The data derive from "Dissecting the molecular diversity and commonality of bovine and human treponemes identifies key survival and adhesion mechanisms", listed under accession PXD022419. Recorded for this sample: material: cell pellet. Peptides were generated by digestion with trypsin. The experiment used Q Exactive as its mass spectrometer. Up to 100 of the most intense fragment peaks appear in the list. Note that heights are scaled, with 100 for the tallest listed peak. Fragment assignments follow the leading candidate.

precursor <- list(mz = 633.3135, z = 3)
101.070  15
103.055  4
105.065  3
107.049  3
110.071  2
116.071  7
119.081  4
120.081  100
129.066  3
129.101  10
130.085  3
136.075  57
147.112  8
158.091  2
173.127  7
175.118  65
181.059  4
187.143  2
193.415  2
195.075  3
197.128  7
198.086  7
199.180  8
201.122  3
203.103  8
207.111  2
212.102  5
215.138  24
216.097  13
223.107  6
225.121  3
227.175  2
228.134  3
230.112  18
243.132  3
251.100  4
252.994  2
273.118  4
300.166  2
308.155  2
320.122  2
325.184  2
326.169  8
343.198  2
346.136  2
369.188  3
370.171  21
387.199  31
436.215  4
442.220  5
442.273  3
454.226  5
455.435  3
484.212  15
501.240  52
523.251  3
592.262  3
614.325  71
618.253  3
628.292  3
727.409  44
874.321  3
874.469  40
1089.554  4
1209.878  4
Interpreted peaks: imm F at 120.081 | y5 at 614.325 | y1 at 175.118 | imm Y at 136.075 | y4 at 501.240 | y6 at 727.409 | y7 at 874.469 | y3 at 387.199 | a2 at 215.138 | y3-17 at 370.171 | TQ internal at 230.112 | imm Q at 101.070 | y4-17 at 484.212 | QS internal at 216.097 | b3-18 at 326.169 | LI-28 internal at 199.180 | QS-18 internal at 198.086 | SY-28 internal at 223.107 | NP internal at 212.102 | b4-18 at 454.226 | SY internal at 251.100 | y9 at 1089.554 | y2-17 at 273.118 | b2-18 at 225.121 | y3-18 at 369.188 | b2 at 243.132 | b6-18 at 628.292 | IN internal at 228.134 | INP internal at 325.184 | y1-17 at 158.091 | LTQ internal at 343.198 | LI internal at 227.175
Shortlist:
1. ELTQSSYSQFLINPDR 99%
Modifications: none
Chemical formula: C83H128N22O29
Calculated monoisotopic mass: 1896.9218 Da
Precursor error: -1.6 ppm
Intensity explained: 84%
Bonds covered: 8 of 15
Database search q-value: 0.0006
Protein match: Oligopeptidase F (HMPREF9195_00828, A0AA87NN43)
Protein positions: 204-219
Measured neutral mass: 1896.919 Da